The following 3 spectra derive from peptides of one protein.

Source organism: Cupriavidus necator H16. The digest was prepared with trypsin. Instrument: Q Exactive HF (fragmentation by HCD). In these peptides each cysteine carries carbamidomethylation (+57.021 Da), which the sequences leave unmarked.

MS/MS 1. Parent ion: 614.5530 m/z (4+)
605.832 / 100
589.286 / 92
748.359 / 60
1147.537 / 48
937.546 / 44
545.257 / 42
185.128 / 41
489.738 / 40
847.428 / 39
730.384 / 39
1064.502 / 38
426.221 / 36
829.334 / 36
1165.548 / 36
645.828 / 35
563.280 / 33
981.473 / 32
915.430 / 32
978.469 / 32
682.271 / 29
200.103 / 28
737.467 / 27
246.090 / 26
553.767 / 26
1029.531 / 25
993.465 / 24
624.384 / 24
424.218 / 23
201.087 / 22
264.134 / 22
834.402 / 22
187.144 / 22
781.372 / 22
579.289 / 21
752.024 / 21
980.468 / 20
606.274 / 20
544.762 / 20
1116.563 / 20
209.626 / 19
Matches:
1) LAEGAHIADDATLAQMVNAHGHGR (prob. 99%)
Peak annotations:
185.128  b2
200.103  internal AQ
201.087  internal AE
424.218  y8^2+
426.221  y4
489.738  y9^2+
545.257  y10-NH3^2+
553.767  y10^2+
563.280  y5
579.289  b6
589.286  y11^2+
645.828  y12^2+
748.359  y7
781.372  y23^3+
847.428  y8
978.469  y9
993.465  b10
1064.502  b11
1147.537  b12-H2O
1165.548  b12

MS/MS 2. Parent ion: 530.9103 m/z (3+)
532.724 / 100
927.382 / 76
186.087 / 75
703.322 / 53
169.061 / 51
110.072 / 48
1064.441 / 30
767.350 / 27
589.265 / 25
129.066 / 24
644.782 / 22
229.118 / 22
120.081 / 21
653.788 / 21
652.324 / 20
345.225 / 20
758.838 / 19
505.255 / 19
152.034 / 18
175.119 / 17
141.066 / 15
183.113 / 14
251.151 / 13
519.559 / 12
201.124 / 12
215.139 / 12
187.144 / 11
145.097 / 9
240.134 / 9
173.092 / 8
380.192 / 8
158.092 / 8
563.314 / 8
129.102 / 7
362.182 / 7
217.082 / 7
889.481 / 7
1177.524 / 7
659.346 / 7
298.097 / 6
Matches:
1) GQVEIHCDFCGLR (prob. 99%)
Peak annotations:
110.072  immonium H
120.081  immonium F
158.092  a2
169.061  b2-NH3
175.119  y1
186.087  b2
201.124  internal VE-CO
229.118  internal VE
251.151  internal IH
298.097  internal HC
345.225  y3
362.182  internal EIH-H2O
380.192  internal EIH
505.255  y4
532.724  y8^2+
589.265  y9^2+
644.782  y10-H2O^2+
652.324  y5
653.788  y10^2+
703.322  y11^2+
758.838  y12-NH3^2+
767.350  y6
927.382  y7
1064.441  y8
1177.524  y9

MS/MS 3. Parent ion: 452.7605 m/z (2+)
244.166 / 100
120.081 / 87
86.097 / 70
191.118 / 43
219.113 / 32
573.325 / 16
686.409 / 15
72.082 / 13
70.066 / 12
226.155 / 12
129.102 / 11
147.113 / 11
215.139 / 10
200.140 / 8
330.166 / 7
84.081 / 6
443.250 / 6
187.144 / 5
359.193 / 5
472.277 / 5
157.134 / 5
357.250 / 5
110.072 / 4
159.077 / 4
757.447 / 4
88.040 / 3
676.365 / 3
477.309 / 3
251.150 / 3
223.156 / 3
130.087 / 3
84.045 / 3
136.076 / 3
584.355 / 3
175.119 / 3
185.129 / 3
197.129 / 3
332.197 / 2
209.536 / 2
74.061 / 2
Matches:
1) FAITLDPK (prob. 99%)
Peak annotations:
70.066  immonium P
74.061  immonium T
84.081  immonium K-NH3
86.097  immonium L/I
88.040  immonium D
120.081  immonium F
129.102  y1-H2O
130.087  y1-NH3
147.113  y1
157.134  internal AI-CO
185.129  internal AI
187.144  internal IT-CO
191.118  a2
197.129  internal IT-H2O
215.139  internal IT
219.113  b2
226.155  y2-H2O
244.166  y2
330.166  internal TLD
332.197  b3
359.193  y3
443.250  internal ITLD
472.277  y4
573.325  y5
686.409  y6
757.447  y7

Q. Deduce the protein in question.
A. Heat shock protein 33 (HSP33) (H16_A1191, Q0KCD9).

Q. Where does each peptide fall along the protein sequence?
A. LAEGAHIADDATLAQMVNAHGHGR (97-120), FAITLDPK (121-128), GQVEIHCDFCGLR (292-304).

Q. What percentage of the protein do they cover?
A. 14% of the sequence (45 out of 333 residues).